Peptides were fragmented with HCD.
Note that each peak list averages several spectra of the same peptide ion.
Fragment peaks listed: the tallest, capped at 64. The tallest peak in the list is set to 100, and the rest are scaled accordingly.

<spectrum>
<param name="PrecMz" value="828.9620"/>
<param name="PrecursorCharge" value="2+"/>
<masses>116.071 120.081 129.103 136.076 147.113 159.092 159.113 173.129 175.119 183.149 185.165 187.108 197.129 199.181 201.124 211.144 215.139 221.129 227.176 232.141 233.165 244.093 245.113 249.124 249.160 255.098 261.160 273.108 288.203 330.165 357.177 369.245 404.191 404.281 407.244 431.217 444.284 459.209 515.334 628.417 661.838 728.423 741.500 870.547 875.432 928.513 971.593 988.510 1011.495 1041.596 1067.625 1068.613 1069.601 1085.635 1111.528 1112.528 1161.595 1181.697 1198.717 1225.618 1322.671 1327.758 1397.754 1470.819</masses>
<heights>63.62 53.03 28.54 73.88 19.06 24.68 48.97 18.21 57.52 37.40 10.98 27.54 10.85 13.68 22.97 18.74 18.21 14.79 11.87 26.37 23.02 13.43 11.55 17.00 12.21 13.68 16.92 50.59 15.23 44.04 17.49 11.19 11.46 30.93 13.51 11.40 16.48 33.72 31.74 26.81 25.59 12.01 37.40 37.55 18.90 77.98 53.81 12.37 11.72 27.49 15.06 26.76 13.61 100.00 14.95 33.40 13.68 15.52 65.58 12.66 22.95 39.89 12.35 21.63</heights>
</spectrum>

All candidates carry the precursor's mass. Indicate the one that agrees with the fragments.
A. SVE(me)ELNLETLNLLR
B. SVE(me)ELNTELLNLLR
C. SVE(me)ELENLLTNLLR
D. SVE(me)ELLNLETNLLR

The answer is SVE(me)ELNTELLNLLR, option B. Looking at matched b and y ions, we get 12 for A, 14 for B, 10 for C and 10 for D.

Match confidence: secure
Ion assignments:
175.119 y1
288.203 y2
515.334 y4
628.417 y5
741.500 y6
870.547 y7
971.593 y8
1085.635 y9
1198.717 y10
1327.758 y11
1470.819 y12
187.108 b2
330.165 b3
459.209 b4
1067.625 y9-H2O
1068.613 y9-NH3
1181.697 y10-NH3
1011.495 b9-H2O
159.113 a2
431.217 a4
199.181 int(LL-CO)
227.176 int(LL)
245.113 int(E(me)E-CO)
255.098 int(E(me)E-H2O)
273.108 int(E(me)E)
357.177 int(ELN)
1069.601 y9-NH3 M+1